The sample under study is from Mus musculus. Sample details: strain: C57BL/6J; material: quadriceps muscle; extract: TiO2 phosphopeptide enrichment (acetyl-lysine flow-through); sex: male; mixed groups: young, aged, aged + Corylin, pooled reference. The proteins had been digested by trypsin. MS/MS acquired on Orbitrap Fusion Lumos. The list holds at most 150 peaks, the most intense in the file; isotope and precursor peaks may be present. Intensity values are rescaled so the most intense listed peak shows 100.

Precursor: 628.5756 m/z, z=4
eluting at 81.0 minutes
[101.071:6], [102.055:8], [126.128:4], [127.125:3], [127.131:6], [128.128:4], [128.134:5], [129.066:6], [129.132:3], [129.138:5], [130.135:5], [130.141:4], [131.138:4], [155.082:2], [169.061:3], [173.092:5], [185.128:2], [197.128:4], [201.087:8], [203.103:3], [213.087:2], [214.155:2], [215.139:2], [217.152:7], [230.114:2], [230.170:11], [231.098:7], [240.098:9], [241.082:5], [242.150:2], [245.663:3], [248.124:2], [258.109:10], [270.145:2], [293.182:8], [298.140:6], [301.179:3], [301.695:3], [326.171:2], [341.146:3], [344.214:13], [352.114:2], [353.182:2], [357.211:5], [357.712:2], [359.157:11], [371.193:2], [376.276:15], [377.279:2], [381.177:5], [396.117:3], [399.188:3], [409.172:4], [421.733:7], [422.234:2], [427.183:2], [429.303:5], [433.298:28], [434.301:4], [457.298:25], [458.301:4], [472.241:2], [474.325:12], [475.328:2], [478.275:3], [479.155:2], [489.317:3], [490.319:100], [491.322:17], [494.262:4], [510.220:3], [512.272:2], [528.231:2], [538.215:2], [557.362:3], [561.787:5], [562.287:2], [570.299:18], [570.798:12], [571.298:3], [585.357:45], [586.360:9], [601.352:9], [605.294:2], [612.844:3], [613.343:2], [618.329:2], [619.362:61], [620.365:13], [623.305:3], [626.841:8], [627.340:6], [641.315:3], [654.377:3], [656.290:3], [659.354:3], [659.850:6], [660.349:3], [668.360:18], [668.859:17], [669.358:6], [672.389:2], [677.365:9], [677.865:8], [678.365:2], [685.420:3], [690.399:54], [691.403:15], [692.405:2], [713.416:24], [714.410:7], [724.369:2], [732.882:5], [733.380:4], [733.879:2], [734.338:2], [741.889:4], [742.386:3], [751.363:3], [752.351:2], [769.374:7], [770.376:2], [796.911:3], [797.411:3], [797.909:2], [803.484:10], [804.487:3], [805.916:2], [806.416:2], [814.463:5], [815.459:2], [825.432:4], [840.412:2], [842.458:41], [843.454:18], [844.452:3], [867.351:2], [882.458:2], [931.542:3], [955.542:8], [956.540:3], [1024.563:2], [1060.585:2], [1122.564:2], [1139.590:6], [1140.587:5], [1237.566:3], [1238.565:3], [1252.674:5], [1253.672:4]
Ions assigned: 376.276 y1 +K(tmt), 433.298 y2 +G, 217.152 y2++, 490.319 y3 +G, 245.663 y3++, 619.362 y4 +E, 690.399 y5 +A, 803.484 y6 +I, 931.542 y7 +Q, 1060.585 y8 +E, 344.214 b1 +(tmt)-N, 457.298 b2 +L, 585.357 b3 +Q, 713.416 b4 +Q, 842.458 b5 +E, 955.542 b6 +I, 1237.566 b8 +S(ph)D, 601.352 y4-H2O, 301.179 y4-H2O++, 672.389 y5-H2O, 825.432 b5-NH3, 1024.563 b7-H3PO4, 1139.590 b8-H3PO4, 1252.674 b9-H3PO4, 429.303 a2, 557.362 a3, 685.420 a4, 814.463 a5, 173.092 int. AE-CO, 185.128 int. IA, 197.128 int. LT-H2O, 201.087 int. AE, 203.103 int. TE-CO, 213.087 int. TE-H2O, 214.155 int. LQ-CO, 215.139 int. LT, 230.114 int. QE-CO, 231.098 int. TE, 240.098 int. QE-H2O, 242.150 int. LQ, 258.109 int. QE, 341.146 int. TEQ-H2O, 353.182 int. QEI-H2O, 359.157 int. TEQ, 371.193 int. QEI, 396.117 int. IS(ph)D, 472.241 int. LTEQ, 101.071 Q immonium, 102.055 E immonium, 230.170 cleaved tag, 126.128 reporter, 127.125 reporter, 127.131 reporter, 128.128 reporter, 128.134 reporter, 129.132 reporter, 129.138 reporter, 130.135 reporter, 130.141 reporter, 131.138 reporter, 377.279 y1 isotope, 434.301 y2 isotope, 458.301 b2 isotope, 491.322 y3 isotope, 586.360 b3 isotope, 620.365 y4 isotope, 691.403 y5 isotope, 692.405 y5 2nd isotope, 804.487 y6 isotope, 815.459 a5 isotope, 843.454 b5 isotope, 844.452 b5 2nd isotope, 956.540 b6 isotope, 1140.587 b8-H3PO4 isotope, 1238.565 b8 isotope, 1253.672 b9-H3PO4 isotope
Sequence: (tmt)-NLQQEIS(ph)DLTEQIAEGGK(tmt) (prob. 99%)
PTMs: a TMT 6/10/11-plex tag on the N-terminus, phosphorylation on S7 and a TMT 6/10/11-plex tag on K18 | Formula: C98[13C]8H178N25[15N]2O40P | Bonds covered: 15 of 17 | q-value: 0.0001 | Measured neutral mass: 2510.273 Da